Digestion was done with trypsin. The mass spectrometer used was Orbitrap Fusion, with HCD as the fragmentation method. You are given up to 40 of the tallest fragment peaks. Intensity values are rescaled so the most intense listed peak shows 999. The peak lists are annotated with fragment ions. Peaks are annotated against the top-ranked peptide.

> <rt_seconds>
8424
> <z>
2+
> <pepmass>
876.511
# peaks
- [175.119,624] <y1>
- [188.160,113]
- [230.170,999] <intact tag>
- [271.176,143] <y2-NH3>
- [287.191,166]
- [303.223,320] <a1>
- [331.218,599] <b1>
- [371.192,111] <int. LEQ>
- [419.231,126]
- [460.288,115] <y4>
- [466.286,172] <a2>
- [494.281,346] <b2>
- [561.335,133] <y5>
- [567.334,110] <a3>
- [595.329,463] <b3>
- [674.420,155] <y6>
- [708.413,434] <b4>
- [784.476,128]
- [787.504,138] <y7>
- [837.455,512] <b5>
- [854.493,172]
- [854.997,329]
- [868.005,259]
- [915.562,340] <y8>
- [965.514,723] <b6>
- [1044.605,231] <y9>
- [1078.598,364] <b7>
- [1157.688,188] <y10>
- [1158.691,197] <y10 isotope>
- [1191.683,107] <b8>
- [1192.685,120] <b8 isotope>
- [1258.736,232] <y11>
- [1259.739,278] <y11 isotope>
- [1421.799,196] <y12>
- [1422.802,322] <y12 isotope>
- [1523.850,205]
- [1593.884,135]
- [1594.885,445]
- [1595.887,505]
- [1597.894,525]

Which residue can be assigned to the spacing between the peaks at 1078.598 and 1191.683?
Peak-to-peak difference 113.085; matches leucine or isoleucine (L/I), residue mass 113.084.

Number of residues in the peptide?
The peptide has 13 residues.

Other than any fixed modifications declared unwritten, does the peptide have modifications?
Yes: a TMT 6/10/11-plex tag on the N-terminus.

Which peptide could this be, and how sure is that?
[TMT6plex]-TYTLEQLLTTALR (99%)

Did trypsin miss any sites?
The peptide contains none.

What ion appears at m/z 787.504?
For m/z 787.504, the assignment is y7: the last 7 residues (LLTTALR), charge 1+.

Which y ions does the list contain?
y1, y4, y5, y6, y7, y8, y9, y10, y11 and y12.

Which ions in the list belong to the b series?
b1, b2, b3, b4, b5, b6, b7 and b8.